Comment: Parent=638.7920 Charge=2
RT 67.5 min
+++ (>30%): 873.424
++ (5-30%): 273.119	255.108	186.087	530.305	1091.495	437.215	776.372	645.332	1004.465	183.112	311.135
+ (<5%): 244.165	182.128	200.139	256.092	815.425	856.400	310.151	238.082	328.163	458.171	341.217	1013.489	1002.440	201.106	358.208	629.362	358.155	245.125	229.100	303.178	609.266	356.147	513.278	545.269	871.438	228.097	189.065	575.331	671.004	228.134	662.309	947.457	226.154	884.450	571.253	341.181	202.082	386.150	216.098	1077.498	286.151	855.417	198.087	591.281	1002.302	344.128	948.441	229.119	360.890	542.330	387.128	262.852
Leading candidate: ANSMPMDNIQR (firm)
Monoisotopic mass: 1275.5700 Da
Precursor mass error: -0.4 ppm
Intensity explained: 76%
Bond coverage: 7 of 10
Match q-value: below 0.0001
Source protein: Probable transcriptional regulatory protein CT1665 (CT1665, Q8KBW7)
Protein's organism: Chlorobaculum tepidum
Precursor neutral mass: 1275.569 Da
Peak identities: 873.42 (y7) | 273.12 (b3) | 255.11 (b3-H2O) | 186.09 (b2) | 530.31 (y4) | 1091.50 (y9) | 437.22 (y7^2+) | 776.37 (y6) | 645.33 (y5) | 1004.47 (y8) | 200.14 (int. NI-CO) | 256.09 (b3-NH3) | 856.40 (y7-NH3) | 458.17 (int. PMDN) | 201.11 (int. MP-CO) | 245.13 (a3) | 229.10 (int. MP) | 303.18 (y2) | 513.28 (y4-NH3) | 228.13 (int. NI) | 571.25 (int. PMDNI) | 202.08 (int. NS) | 386.15 (b4-H2O) | 286.15 (y2-NH3) | 855.42 (y7-H2O) | 344.13 (int. PMD)

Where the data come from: Biological source: Chlorobaculum tepidum TLS. Recorded for this sample: material: whole cell lysate; time: 40 hours post incubation. For digestion, trypsin was used. Fragment ions were generated by HCD.